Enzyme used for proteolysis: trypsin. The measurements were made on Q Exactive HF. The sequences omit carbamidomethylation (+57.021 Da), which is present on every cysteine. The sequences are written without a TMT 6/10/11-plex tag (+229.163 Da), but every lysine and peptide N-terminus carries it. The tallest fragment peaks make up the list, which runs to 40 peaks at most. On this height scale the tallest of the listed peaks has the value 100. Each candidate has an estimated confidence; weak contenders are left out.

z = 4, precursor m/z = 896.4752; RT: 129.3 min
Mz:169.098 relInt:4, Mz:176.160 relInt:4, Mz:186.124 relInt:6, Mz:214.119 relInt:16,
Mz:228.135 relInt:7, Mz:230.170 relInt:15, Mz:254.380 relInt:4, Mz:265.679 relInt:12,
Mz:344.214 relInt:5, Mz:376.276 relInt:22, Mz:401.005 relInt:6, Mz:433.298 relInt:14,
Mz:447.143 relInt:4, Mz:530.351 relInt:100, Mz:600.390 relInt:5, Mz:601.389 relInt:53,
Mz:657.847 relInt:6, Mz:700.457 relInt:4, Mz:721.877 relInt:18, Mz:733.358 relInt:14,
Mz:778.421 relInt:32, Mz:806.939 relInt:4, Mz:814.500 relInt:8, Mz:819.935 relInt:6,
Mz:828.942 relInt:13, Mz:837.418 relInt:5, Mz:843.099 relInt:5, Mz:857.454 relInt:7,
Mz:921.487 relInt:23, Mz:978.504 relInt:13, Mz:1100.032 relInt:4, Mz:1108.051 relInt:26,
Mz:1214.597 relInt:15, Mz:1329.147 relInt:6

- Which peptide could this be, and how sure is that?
  NHKEEMSQLTGQNSGDVNVEINVAPGK (almost certain)

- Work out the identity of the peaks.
  169.10 internal AP, 186.12 internal VN-CO, 214.12 internal VN, 228.14 internal IN, 230.17 intact tag, 265.68 y3^2, 344.21 b1, 376.28 y1, 433.30 y2, 530.35 y3, 601.39 y4, 657.85 b7^2, 700.46 y5, 721.88 b8^2, 778.42 b9^2, 814.50 y6, 819.94 b10-H2O^2, 828.94 b10^2, 843.10 b19^3, 857.45 b11^2, 921.49 b12^2, 978.50 b13^2, 1108.05 b16^2, 1214.60 b18^2

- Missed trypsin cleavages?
  No cut occurred after K3, so the count is 1.

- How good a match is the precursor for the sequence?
  Error in ppm: 0.0 (calculated m/z 896.4752).

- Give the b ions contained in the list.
  b1, b7, b8, b9, b10, b11, b12, b13, b16, b18 and b19.

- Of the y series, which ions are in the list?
  y1, y2, y3, y4, y5 and y6.